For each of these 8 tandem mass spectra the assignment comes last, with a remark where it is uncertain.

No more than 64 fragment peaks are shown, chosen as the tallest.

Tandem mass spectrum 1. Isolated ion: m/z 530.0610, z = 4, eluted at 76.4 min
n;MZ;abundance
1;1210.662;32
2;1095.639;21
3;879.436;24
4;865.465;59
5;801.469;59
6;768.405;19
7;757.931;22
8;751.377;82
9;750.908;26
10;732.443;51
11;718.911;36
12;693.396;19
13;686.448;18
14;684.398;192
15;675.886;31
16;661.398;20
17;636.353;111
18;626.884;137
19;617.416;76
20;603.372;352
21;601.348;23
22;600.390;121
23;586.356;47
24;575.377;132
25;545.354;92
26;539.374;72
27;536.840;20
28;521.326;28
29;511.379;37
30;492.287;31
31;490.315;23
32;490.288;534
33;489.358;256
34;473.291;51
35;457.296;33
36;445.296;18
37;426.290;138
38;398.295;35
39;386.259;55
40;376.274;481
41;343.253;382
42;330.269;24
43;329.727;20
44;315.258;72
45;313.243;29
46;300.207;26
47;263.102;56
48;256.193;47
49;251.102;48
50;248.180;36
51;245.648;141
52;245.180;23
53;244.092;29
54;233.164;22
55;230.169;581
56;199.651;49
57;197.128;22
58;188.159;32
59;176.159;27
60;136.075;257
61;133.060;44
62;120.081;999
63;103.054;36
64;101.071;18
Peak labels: 376.274 y1 | 489.358 y2 | 245.180 y2 2+ | 617.416 y3 | 732.443 y4 | 545.354 y5 2+ | 626.884 y6 2+ | 684.398 y7 2+ | 757.931 y8 2+ | 343.253 b1 | 490.288 b2 | 603.372 b3 | 865.465 b5 | 693.396 b7 2+ | 750.908 b8 2+ | 600.390 y3-NH3 | 536.840 y5-NH3 2+ | 675.886 y7-NH3 2+ | 426.290 b2-CH4SO | 539.374 b3-CH4SO | 801.469 b5-CH4SO | 315.258 a1 | 575.377 a3 | 244.092 int DQ | 263.102 int FD | 445.296 int K[+229.1629]D-CO | 473.291 int K[+229.1629]D | 521.326 int YK[+229.1629] | 601.348 int K[+229.1629]DQ | 636.353 int DYK[+229.1629] | 751.377 int DYK[+229.1629]D | 101.071 Imm-Q | 120.081 Imm-F | 136.075 Imm-Y | 230.169 intact tag
Likeliest peptide: [+229.1629]-LM[+15.9949]LFDYK[+229.1629]DQLK[+229.1629] (prob. 0.99)
Modifications: a TMT 6/10/11-plex tag on the N-terminus, oxidation on M2, a TMT 6/10/11-plex tag on K7 and a TMT 6/10/11-plex tag on K11
Explained intensity: 84%

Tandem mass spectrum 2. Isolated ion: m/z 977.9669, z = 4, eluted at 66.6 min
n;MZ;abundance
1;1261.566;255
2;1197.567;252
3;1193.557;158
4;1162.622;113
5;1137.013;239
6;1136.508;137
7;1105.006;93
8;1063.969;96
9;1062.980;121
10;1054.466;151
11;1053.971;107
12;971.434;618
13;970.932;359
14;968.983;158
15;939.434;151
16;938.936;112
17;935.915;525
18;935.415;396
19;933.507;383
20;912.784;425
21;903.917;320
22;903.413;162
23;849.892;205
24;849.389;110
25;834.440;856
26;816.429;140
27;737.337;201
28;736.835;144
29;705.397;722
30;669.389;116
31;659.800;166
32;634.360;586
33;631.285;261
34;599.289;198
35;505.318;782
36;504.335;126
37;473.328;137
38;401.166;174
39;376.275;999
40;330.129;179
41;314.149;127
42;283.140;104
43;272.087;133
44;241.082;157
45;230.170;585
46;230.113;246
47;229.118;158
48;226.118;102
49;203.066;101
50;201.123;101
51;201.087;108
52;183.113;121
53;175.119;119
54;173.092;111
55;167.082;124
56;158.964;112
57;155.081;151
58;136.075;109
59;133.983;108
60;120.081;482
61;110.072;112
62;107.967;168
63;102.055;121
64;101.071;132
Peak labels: 376.275 y1 | 505.318 y2 | 634.360 y3 | 705.397 y4 | 834.440 y5 | 933.507 y6 | 1162.622 y8 | 669.389 b4 | 1261.566 b10 | 631.285 b10 2+ | 659.800 b11 2+ | 736.835 b13 2+ | 849.389 b15 2+ | 935.415 b17 2+ | 970.932 b18 2+ | 1062.980 b20 2+ | 1136.508 b21 2+ | 816.429 y5-H2O | 1197.567 b10-CH4SO | 1053.971 b20-H2O 2+ | 1054.466 b20-NH3 2+ | 155.081 int GP | 173.092 int AT | 183.113 int LS-H2O | 201.087 int EA | 201.123 int LS | 203.066 int SD | 226.118 int PQ | 229.118 int VE | 230.113 int TQ | 283.140 int GPQ | 330.129 int EAE | 101.071 Imm-Q | 102.055 Imm-E | 120.081 Imm-F | 230.170 intact tag | 737.337 b13 2+ iso1 | 849.892 b15 2+ iso1 | 935.915 b17 2+ iso1 | 971.434 b18 2+ iso1 | 1137.013 b21 2+ iso1
Likeliest peptide: [+229.1629]-RGPEGEGSM[+15.9949]DGPGPQGDAPSFLSDSATQVEAEEK[+229.1629] isolated at M+2 (prob. 0.90)
Modifications: a TMT 6/10/11-plex tag on the N-terminus, oxidation on M9 and a TMT 6/10/11-plex tag on K34
Explained intensity: 77%
Taxon: Mus musculus

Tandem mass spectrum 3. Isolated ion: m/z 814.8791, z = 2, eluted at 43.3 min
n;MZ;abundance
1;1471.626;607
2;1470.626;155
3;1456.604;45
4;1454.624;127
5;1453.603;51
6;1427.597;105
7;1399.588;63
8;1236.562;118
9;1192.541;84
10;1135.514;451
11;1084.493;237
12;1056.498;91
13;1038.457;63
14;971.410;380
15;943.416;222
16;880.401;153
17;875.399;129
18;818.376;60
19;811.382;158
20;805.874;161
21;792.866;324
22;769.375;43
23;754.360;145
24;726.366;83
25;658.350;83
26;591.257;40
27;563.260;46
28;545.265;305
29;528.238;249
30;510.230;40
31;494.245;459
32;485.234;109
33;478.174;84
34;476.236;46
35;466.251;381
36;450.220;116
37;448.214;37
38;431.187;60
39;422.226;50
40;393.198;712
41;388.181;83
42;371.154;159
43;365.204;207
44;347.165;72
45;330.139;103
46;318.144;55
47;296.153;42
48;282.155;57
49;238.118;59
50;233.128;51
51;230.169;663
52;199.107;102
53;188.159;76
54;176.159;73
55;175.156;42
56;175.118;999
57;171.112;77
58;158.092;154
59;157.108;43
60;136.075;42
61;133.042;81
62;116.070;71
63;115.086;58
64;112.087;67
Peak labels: 175.118 y1 | 347.165 y3 | 448.214 y4 | 545.265 y5 | 658.350 y6 | 818.376 y7 | 875.399 y8 | 1038.457 y9 | 1135.514 y10 | 1236.562 y11 | 393.198 b1 | 494.245 b2 | 754.360 b4 | 811.382 b5 | 971.410 b6 | 1084.493 b7 | 157.108 y1-H2O | 158.092 y1-NH3 | 330.139 y3-NH3 | 431.187 y4-NH3 | 528.238 y5-NH3 | 476.236 b2-H2O | 365.204 a1 | 466.251 a2 | 726.366 a4 | 943.416 a6 | 1056.498 a7 | 805.874 parent-H2O 2+ | 171.112 int TP-CO | 199.107 int TP | 318.144 int PYG | 371.154 int PTGD | 478.174 int PYGC[+57.0215] | 591.257 int PYGC[+57.0215]L | 112.087 Imm-R-NH3 | 133.042 Imm-C(cam) | 136.075 Imm-Y | 230.169 intact tag
Likeliest peptide: [+229.1629]-M[+31.9898]TPYGC[+57.0215]LPTGDR (prob. 0.90)
Modifications: a TMT 6/10/11-plex tag on the N-terminus, dioxidation on M1 and carbamidomethylation on C6
Explained intensity: 74%

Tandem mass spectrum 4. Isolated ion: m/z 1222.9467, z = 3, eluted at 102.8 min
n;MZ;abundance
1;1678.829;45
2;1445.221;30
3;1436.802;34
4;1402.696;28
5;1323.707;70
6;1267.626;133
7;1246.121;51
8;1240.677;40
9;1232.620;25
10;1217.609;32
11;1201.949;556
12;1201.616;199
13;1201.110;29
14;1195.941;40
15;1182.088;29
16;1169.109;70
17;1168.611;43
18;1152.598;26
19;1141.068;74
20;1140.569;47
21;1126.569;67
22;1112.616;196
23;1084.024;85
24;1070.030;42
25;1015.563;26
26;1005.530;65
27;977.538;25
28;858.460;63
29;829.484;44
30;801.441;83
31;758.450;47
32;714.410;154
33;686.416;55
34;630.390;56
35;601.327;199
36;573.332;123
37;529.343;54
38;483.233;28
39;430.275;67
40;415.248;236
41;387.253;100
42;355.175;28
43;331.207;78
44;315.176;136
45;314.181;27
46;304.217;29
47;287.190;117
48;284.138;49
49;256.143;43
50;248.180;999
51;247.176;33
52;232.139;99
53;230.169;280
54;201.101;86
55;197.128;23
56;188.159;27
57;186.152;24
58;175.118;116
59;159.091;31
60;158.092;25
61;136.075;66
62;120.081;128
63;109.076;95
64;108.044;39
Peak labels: 175.118 y1 | 287.190 b1 | 415.248 b2 | 601.327 b3 | 714.410 b4 | 801.441 b5 | 858.460 b6 | 1005.530 b7 | 1152.598 b8 | 1267.626 b9 | 158.092 y1-NH3 | 387.253 a2 | 573.332 a3 | 686.416 a4 | 977.538 a7 | 355.175 int PWA | 483.233 int QPWA | 120.081 Imm-F | 136.075 Imm-Y | 159.091 Imm-W | 230.169 intact tag
Likeliest peptide: [+229.1629]-GQWLSGFFDYGSFSEIM[+15.9949]QPWAQTVVVGRAR isolated at M+2 (prob. 0.70); [+229.1629]-GQWLSGFFDYGSFSEIMQPW[+15.9949]AQTVVVGRAR isolated at M+2 (prob. 0.10); [+229.1629]-GQWLSGFFDYGSFSEIM[+15.9949]QPWAQ[+0.9840]TVVVGRAR isolated at M+1 (prob. 0.05)
Taxon: Mus musculus

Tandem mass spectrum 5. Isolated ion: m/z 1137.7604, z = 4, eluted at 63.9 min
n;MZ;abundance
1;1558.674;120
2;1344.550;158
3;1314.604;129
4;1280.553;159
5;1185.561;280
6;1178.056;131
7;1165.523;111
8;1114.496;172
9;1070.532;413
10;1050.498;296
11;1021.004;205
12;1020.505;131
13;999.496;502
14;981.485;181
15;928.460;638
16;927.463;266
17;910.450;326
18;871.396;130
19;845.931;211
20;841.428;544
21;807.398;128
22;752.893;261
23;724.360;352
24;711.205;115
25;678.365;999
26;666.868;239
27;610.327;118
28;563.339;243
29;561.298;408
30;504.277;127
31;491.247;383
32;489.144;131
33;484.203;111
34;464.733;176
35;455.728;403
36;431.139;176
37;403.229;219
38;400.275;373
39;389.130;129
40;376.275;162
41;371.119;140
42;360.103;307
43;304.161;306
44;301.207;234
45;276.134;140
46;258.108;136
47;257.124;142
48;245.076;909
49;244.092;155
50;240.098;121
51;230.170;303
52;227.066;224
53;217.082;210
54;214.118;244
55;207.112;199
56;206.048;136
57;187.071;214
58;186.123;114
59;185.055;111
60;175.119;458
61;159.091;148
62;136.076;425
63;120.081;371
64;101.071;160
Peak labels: 175.119 y1 | 304.161 y2 | 403.229 y3 | 504.277 y4 | 561.298 y5 | 724.360 y6 | 871.396 y7 | 1114.496 y9 | 1344.550 y11 | 1178.056 y20 2+ | 301.207 b1 | 400.275 b2 | 563.339 b3 | 678.365 b4 | 841.428 b5 | 928.460 b6 | 999.496 b7 | 1070.532 b8 | 1185.561 b9 | 1314.604 b10 | 1558.674 b12 | 807.398 y7-CH4SO | 1050.498 y9-CH4SO | 1165.523 y10-CH4SO | 1280.553 y11-CH4SO | 910.450 b6-H2O | 981.485 b7-H2O | 186.123 int VN-CO | 187.071 int AD | 214.118 int VN | 217.082 int DT | 227.066 int DE-H2O | 244.092 int QD | 245.076 int DE | 257.124 int QQ | 258.108 int AAD | 276.134 int FQ | 360.103 int DED | 389.130 int DGDT | 431.139 int ADED | 489.144 int DEDE | 101.071 Imm-Q | 120.081 Imm-F | 136.076 Imm-Y | 159.091 Imm-W | 230.170 intact tag
Likeliest peptide: [+229.1629]-AVYDYSAADEDEVSFQDGDTIVNVQQIDDGWM[+15.9949]YGTVER isolated at M+2 (prob. 0.75); [+229.1629]-AVYDYSAADEDEVSFQDGDTIVN[+0.9840]VQQIDDGWM[+15.9949]YGTVER isolated at M+1 (prob. 0.10)
Taxon: Mus musculus

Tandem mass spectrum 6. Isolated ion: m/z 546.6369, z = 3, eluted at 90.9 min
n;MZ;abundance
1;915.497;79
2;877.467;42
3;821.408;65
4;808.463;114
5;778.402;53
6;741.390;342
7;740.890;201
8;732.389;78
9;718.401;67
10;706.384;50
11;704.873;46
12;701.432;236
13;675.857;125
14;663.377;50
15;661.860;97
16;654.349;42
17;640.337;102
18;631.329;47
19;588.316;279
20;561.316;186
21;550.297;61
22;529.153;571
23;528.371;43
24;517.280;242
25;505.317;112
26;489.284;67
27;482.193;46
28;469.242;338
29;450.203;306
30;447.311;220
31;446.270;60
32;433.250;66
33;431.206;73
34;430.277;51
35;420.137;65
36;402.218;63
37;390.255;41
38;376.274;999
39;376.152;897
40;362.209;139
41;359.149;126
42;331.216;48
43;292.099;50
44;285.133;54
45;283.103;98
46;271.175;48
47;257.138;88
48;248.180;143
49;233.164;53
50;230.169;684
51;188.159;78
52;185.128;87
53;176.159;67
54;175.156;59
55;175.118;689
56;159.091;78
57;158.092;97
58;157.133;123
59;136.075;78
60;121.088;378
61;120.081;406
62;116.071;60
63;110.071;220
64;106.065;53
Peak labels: 175.118 y1 | 446.270 y4 | 701.432 y7 | 561.316 y11 2+ | 654.349 y13 2+ | 331.216 b1 | 517.280 b3 | 588.316 b4 | 158.092 y1-NH3 | 271.175 y2-NH3 | 821.408 y8-NH3 | 489.284 a3 | 230.169 intact tag
Likeliest peptide: [+229.1629]-TGEAIVDAALSALR, carrying a sodium ion in place of a proton (+21.982 Da) at an undetermined site (prob. 0.40)

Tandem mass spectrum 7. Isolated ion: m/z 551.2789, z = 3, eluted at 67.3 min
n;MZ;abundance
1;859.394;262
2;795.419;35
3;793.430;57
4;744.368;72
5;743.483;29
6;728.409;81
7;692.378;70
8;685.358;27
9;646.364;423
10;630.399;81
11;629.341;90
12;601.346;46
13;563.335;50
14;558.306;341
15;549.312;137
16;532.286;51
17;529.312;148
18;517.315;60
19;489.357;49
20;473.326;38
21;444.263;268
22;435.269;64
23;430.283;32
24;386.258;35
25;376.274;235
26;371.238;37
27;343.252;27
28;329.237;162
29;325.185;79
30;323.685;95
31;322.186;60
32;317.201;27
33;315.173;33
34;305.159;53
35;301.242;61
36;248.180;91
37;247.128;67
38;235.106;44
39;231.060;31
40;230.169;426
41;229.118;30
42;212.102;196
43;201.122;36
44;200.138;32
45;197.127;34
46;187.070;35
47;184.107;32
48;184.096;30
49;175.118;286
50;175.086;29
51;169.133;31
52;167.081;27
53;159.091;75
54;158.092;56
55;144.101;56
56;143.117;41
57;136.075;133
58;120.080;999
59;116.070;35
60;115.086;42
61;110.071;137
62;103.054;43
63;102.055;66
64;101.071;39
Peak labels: 175.118 y1 | 322.186 y2 | 435.269 y3 | 549.312 y4 | 646.364 y5 | 323.685 y5 2+ | 793.430 y6 | 329.237 b1 | 444.263 b2 | 558.306 b3 | 629.341 b4 | 744.368 b5 | 859.394 b6 | 158.092 y1-NH3 | 305.159 y2-NH3 | 532.286 y4-NH3 | 315.173 y5-NH3 2+ | 301.242 a1 | 601.346 a4 | 184.107 int PN-CO | 187.070 int AD | 212.102 int PN | 231.060 int DD | 325.185 int PNL | 120.080 Imm-F | 230.169 intact tag
Likeliest peptide: [+229.1629]-VN[+0.9840]NADDFPNLFR (prob. 0.98)
Modifications: a TMT 6/10/11-plex tag on the N-terminus and deamidation on N2
Explained intensity: 67%
Taxon: Mus musculus

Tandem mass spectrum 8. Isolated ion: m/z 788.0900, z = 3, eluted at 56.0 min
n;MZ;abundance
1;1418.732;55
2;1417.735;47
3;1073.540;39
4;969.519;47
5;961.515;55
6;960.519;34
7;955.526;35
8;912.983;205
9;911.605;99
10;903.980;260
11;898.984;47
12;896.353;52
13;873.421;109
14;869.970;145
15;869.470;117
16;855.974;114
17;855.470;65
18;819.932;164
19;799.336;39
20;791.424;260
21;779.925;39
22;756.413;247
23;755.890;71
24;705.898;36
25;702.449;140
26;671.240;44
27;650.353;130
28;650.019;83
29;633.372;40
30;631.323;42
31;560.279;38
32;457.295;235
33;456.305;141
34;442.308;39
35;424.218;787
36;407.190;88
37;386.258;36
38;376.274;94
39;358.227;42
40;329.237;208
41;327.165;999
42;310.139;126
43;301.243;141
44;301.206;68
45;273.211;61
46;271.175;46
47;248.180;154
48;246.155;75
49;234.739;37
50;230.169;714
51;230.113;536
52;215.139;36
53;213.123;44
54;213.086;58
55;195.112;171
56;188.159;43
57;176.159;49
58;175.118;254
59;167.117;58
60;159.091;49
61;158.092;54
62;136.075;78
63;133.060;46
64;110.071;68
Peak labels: 133.060 y1 | 230.113 y2 | 327.165 y3 | 424.218 y4 | 329.237 b1 | 457.295 b2 | 911.605 b4 | 456.305 b4 2+ | 633.372 b7 2+ | 791.424 b11 2+ | 819.932 b12 2+ | 869.470 b13 2+ | 912.983 b14 2+ | 969.519 b15 2+ | 213.086 y2-NH3 | 310.139 y3-NH3 | 407.190 y4-NH3 | 903.980 b14-H2O 2+ | 960.519 b15-H2O 2+ | 301.243 a1 | 167.117 int PP-CO | 195.112 int PP | 230.169 intact tag | 869.970 b13 2+ iso1
Likeliest peptide: [+229.1629]-VQPK[+229.1629]PPC[+57.0215]GSGDGVSLPPPN isolated at M+1 (prob. 0.99)
Modifications: a TMT 6/10/11-plex tag on the N-terminus, a TMT 6/10/11-plex tag on K4 and carbamidomethylation on C7
Explained intensity: 67%
Taxon: Mus musculus

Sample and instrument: The biological source of the sample is Mus musculus. The sample: material: CD4+ T cell blasts; extract: streptavidin affinity purification; mixed: p110δ-AviTag vs control pull-down, unstimulated vs TCR-stimulated. Digested with trypsin. MS instrument: Q Exactive Plus | fragmentation: HCD.